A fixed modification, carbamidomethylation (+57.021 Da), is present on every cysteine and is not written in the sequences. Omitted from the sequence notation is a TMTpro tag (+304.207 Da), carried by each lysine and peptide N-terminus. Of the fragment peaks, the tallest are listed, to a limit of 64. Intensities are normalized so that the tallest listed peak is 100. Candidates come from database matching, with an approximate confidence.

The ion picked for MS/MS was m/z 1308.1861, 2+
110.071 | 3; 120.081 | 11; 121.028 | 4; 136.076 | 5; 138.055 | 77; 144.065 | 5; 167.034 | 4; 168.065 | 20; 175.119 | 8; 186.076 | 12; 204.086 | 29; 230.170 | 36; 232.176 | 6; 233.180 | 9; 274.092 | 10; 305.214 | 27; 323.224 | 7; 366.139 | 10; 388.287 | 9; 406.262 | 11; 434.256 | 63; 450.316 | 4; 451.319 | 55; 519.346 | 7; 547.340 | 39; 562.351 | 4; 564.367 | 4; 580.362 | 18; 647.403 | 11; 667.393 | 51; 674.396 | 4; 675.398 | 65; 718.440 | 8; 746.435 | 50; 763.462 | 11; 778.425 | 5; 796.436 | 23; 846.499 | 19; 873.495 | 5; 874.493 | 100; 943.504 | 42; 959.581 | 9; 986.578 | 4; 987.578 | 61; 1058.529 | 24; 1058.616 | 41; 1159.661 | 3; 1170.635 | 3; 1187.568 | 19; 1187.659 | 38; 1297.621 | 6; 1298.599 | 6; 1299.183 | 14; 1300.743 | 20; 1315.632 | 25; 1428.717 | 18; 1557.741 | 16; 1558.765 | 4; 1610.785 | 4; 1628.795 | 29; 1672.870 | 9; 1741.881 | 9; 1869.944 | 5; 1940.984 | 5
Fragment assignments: 451.319 [y1], 580.362 [y2], 667.393 [y3], 796.436 [y4], 943.504 [y5], 1058.529 [y6], 1187.568 [y7], 1315.632 [y8], 1428.717 [y9], 1628.795 [y11], 1741.881 [y12], 1869.944 [y13], 1940.984 [y14], 434.256 [b1], 547.340 [b2], 675.398 [b3], 746.435 [b4], 874.493 [b5], 987.578 [b6], 1058.616 [b7], 1187.659 [b8], 1300.743 [b9], 1672.870 [b12], 562.351 [y2-H2O], 778.425 [y4-H2O], 1297.621 [y8-H2O], 1298.599 [y8-NH3], 1610.785 [y11-H2O], 1170.635 [b8-NH3], 406.262 [a1], 519.346 [a2], 647.403 [a3], 718.440 [a4], 846.499 [a5], 959.581 [a6], 1159.661 [a8], 1299.183 [prec-H2O 2+], 120.081 [immonium F], 305.214 [tag ion]
Ranking:
#1 ELQAQIAELQEDFESEK, 99%
Theoretical neutral mass: 2614.3623 Da
Matched intensity: 76%
Bonds covered: 16 of 16
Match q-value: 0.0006
Protein: Myosin-10 (MYH10, P35580)
Position in protein: 1115-1131
Precursor neutral mass: 2614.358 Da
Residues whose order the peaks leave open: none

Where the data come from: The sample derives from Homo sapiens. Enzyme: trypsin. Instrument: Orbitrap Exploris 480, HCD.